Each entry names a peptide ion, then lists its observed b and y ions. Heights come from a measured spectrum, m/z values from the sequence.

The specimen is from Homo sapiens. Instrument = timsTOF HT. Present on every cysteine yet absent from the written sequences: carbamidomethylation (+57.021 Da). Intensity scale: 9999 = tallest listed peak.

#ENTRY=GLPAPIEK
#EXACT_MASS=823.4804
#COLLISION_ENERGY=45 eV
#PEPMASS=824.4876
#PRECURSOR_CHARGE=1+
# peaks
Peak: 678.382, Intensity: 7284 (b7)
Peak: 654.382, Intensity: 9999 (y6)
Peak: 557.329, Intensity: 4030 (y5)
Peak: 486.292, Intensity: 7904 (y4)
Peak: 339.203, Intensity: 7284 (b4)
Peak: 276.155, Intensity: 5039 (y2)

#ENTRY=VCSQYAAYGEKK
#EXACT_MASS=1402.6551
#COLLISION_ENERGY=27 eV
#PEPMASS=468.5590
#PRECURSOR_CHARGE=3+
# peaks
Peak: 1144.563, Intensity: 2856 (y10)
Peak: 1057.531, Intensity: 3444 (y9)
Peak: 929.473, Intensity: 2856 (y8)
Peak: 766.409, Intensity: 6220 (y7)
Peak: 695.372, Intensity: 5629 (y6)
Peak: 638.260, Intensity: 7392 (b5)
Peak: 624.335, Intensity: 4790 (y5)
Peak: 475.197, Intensity: 4873 (b4)
Peak: 461.272, Intensity: 8822 (y4)
Peak: 383.708, Intensity: 9999 (y7++)
Peak: 312.671, Intensity: 8402 (y5++)
Peak: 260.106, Intensity: 4201 (b2)

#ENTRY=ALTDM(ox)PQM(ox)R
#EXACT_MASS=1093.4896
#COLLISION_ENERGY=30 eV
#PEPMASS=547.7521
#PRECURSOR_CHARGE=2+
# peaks
Peak: 1023.460, Intensity: 314 (y8)
Peak: 920.385, Intensity: 279 (b8)
Peak: 910.376, Intensity: 4836 (y7)
Peak: 809.328, Intensity: 3232 (y6)
Peak: 773.350, Intensity: 413 (b7)
Peak: 694.301, Intensity: 1907 (y5)
Peak: 645.291, Intensity: 262 (b6)
Peak: 548.238, Intensity: 773 (b5)
Peak: 547.266, Intensity: 9999 (y4)
Peak: 450.213, Intensity: 372 (y3)
Peak: 401.203, Intensity: 581 (b4)
Peak: 322.154, Intensity: 826 (y2)
Peak: 286.176, Intensity: 674 (b3)

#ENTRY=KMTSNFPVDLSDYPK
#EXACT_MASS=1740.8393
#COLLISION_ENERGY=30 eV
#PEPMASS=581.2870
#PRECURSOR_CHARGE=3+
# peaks
Peak: 1033.520, Intensity: 6230 (y9)
Peak: 1020.482, Intensity: 5869 (b9)
Peak: 936.467, Intensity: 5942 (y8)
Peak: 837.399, Intensity: 4492 (y7)
Peak: 722.372, Intensity: 2463 (y6)
Peak: 709.334, Intensity: 3332 (b6)
Peak: 691.335, Intensity: 6303 (y12++)
Peak: 609.288, Intensity: 5580 (y5)
Peak: 590.798, Intensity: 6157 (y10++)
Peak: 562.265, Intensity: 3188 (b5)
Peak: 522.256, Intensity: 4057 (y4)
Peak: 407.229, Intensity: 4709 (y3)
Peak: 403.697, Intensity: 5654 (b7++)
Peak: 260.143, Intensity: 9999 (b2)
Peak: 244.166, Intensity: 6738 (y2)

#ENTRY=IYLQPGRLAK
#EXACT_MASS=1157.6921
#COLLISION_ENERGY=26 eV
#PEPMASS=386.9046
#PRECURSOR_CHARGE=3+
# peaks
Peak: 882.552, Intensity: 9521 (y8)
Peak: 828.473, Intensity: 3523 (b7)
Peak: 769.468, Intensity: 3999 (y7)
Peak: 641.409, Intensity: 8095 (y6)
Peak: 544.357, Intensity: 3332 (y5)
Peak: 321.208, Intensity: 6093 (y6++)
Peak: 244.171, Intensity: 9999 (y4++)

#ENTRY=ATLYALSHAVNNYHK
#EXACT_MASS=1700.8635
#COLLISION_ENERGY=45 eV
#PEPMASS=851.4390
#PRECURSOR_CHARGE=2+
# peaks
Peak: 1416.702, Intensity: 9999 (y12)
Peak: 1255.643, Intensity: 3112 (b12)
Peak: 1253.639, Intensity: 3491 (y11)
Peak: 1182.601, Intensity: 6132 (y10)
Peak: 1069.517, Intensity: 4150 (y9)
Peak: 1027.557, Intensity: 3774 (b10)
Peak: 982.485, Intensity: 8866 (y8)
Peak: 928.489, Intensity: 3962 (b9)
Peak: 857.452, Intensity: 6884 (b8)
Peak: 845.426, Intensity: 2829 (y7)
Peak: 774.389, Intensity: 4716 (y6)
Peak: 675.321, Intensity: 3112 (y5)
Peak: 633.361, Intensity: 5092 (b6)
Peak: 520.277, Intensity: 2737 (b5)
Peak: 449.239, Intensity: 7074 (b4)
Peak: 447.235, Intensity: 5092 (y3)
Peak: 286.176, Intensity: 5283 (b3)

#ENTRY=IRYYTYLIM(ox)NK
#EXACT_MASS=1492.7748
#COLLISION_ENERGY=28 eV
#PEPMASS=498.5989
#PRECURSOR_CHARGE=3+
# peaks
Peak: 973.514, Intensity: 2697 (b7)
Peak: 898.470, Intensity: 3354 (y7)
Peak: 860.430, Intensity: 2302 (b6)
Peak: 797.423, Intensity: 4934 (y6)
Peak: 697.367, Intensity: 9999 (b5)
Peak: 634.359, Intensity: 5327 (y5)
Peak: 596.319, Intensity: 6576 (b4)
Peak: 521.275, Intensity: 5327 (y4)
Peak: 433.256, Intensity: 4736 (b3)
Peak: 408.191, Intensity: 2829 (y3)
Peak: 270.192, Intensity: 4079 (b2)
Peak: 261.156, Intensity: 5195 (y2)

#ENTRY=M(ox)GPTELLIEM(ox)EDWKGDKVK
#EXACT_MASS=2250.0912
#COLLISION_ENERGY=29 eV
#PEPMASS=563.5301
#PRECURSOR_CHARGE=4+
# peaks
Peak: 1104.568, Intensity: 1971 (y9)
Peak: 975.526, Intensity: 2324 (y8)
Peak: 860.499, Intensity: 2605 (y7)
Peak: 803.911, Intensity: 8236 (y13++)
Peak: 758.375, Intensity: 4719 (b7)
Peak: 747.369, Intensity: 4787 (y12++)
Peak: 690.827, Intensity: 9154 (y11++)
Peak: 674.420, Intensity: 2182 (y6)
Peak: 645.291, Intensity: 7533 (b6)
Peak: 626.306, Intensity: 9999 (y10++)
Peak: 546.325, Intensity: 5209 (y5)
Peak: 532.207, Intensity: 3662 (b5)
Peak: 403.165, Intensity: 5844 (b4)
Peak: 374.276, Intensity: 2956 (y3)
Peak: 337.713, Intensity: 3520 (y6++)
Peak: 302.117, Intensity: 3662 (b3)